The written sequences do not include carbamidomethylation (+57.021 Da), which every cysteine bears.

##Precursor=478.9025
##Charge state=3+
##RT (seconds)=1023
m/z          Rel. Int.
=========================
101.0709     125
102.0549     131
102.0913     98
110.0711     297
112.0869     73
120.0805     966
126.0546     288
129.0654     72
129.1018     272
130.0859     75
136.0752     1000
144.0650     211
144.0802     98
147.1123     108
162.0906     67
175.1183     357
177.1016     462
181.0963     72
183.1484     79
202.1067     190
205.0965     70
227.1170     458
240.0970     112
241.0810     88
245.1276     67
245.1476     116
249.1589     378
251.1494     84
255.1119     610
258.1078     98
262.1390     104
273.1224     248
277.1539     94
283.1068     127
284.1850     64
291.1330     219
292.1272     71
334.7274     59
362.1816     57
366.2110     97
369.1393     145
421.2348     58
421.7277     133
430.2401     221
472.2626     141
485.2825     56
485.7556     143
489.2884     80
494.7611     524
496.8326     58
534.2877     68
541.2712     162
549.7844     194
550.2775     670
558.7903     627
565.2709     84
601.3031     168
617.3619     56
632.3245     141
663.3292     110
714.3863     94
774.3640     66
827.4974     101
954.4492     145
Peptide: GFYIYQEGSKN(deam)K, moderate
Fragment annotation:
147.1123,y1
262.1390,y2
534.2877,y5
663.3292,y6
954.4492,y8
205.0965,b2
129.1018,y1-H2O
130.0859,y1-NH3
774.3640,y7-NH3
177.1016,a2
101.0709,immonium Q
102.0549,immonium E
120.0805,immonium F
136.0752,immonium Y

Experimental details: Sample: Mus musculus. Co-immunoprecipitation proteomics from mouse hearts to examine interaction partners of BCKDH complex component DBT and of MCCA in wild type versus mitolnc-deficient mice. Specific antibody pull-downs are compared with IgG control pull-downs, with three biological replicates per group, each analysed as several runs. The sample: genotype: wild type; treatment: anti-MCCA antibody pull-down. The proteins had been digested by trypsin. Spectra were recorded on Q Exactive using HCD fragmentation.